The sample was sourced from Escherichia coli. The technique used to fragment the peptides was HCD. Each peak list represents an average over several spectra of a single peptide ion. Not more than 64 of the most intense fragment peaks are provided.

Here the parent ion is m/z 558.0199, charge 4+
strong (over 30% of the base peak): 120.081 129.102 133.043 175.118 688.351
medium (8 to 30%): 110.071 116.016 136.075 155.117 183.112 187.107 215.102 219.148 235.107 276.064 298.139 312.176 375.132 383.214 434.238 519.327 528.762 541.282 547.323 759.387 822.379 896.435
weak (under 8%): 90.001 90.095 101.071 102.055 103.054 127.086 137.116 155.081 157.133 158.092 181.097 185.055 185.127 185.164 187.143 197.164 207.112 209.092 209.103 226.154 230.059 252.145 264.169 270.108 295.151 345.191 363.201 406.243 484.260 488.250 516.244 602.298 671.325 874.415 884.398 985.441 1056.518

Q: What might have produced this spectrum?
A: KYAALC[+57.0215]DVFVM[+57.0215]DAFGTAHR (prob. 95%)

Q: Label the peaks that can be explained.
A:
* 110.07 = imm. H
* 120.08 = imm. F
* 133.04 = imm. C(cam)
* 136.08 = imm. Y
* 157.13 = internal AL-CO
* 158.09 = y(1)-NH3+
* 175.12 = y(1)+
* 181.10 = y(5)+++
* 185.13 = internal AL
* 187.11 = internal DV-CO
* 207.11 = internal YA-CO
* 209.10 = internal AH
* 215.10 = internal DV
* 235.11 = internal YA
* 264.17 = a(2)+
* 276.06 = internal C[+57.0215]D
* 295.15 = y(2)-NH3+
* 312.18 = y(2)+
* 345.19 = b(3)-H2O+
* 363.20 = b(3)+
* 375.13 = internal C[+57.0215]DV
* 383.21 = y(3)+
* 406.24 = a(4)+
* 434.24 = b(4)+
* 484.26 = y(4)+
* 519.33 = a(5)+
* 541.28 = y(5)+
* 547.32 = b(5)+
* 671.33 = y(6)-NH3+
* 688.35 = y(6)+
* 759.39 = y(7)+
* 822.38 = b(7)+
* 874.42 = y(8)+

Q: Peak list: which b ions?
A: b3, b4, b5 and b7.

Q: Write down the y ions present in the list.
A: y1, y2, y3, y4, y5, y6, y7 and y8.